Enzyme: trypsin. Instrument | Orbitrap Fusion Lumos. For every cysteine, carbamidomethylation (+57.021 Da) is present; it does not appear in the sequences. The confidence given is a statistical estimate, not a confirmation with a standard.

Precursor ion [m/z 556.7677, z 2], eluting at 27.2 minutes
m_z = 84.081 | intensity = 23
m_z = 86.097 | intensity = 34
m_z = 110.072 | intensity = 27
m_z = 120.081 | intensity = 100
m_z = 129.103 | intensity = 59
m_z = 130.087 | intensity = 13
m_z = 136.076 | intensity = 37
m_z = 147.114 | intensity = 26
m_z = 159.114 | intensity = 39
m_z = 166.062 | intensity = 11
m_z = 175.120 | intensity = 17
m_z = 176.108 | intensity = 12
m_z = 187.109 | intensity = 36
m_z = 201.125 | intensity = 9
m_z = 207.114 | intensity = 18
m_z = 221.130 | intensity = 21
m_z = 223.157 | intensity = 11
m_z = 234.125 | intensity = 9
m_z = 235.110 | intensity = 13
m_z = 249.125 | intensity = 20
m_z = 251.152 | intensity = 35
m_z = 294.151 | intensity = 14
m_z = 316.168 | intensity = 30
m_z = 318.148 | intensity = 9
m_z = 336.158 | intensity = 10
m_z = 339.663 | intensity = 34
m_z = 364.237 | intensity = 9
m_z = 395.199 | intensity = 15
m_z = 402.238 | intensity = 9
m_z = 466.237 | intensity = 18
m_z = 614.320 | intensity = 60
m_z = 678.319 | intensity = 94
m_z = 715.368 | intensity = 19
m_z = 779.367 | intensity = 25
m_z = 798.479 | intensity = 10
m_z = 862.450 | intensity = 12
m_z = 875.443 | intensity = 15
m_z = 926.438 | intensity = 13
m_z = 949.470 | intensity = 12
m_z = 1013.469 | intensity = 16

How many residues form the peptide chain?
A total of 10 residues.

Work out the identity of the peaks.
y(1)	147.114
y(2)	294.151
y(3)	395.199
y(4)	466.237
y(6)	678.319
y(6)(2+)	339.663
y(7)	779.367
y(8)	926.438
y(9)	1013.469
b(2)	187.109
y(1)-H2O	129.103
y(1)-NH3	130.087
y(4)-CH4SO	402.238
y(6)-CH4SO	614.320
y(7)-CH4SO	715.368
y(9)-CH4SO	949.470
b(3)-H2O	316.168
a(2)	159.114
SF-CO internal	207.114
FT-CO internal	221.130
SF internal	235.110
FT internal	249.125
SFT-H2O internal	318.148
SFT internal	336.158
imm. K-NH3	84.081
imm. F	120.081

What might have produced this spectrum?
#1 VSFTPDATM(ox)K: confident, 99%

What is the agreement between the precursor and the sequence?
The error is -1.0 ppm relative to the theoretical m/z of 556.7683.

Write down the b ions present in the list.
b2.

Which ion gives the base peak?
The ion imm. F gives the peak at m/z 120.081; it corresponds to the immonium ion of phenylalanine.

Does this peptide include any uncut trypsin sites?
No.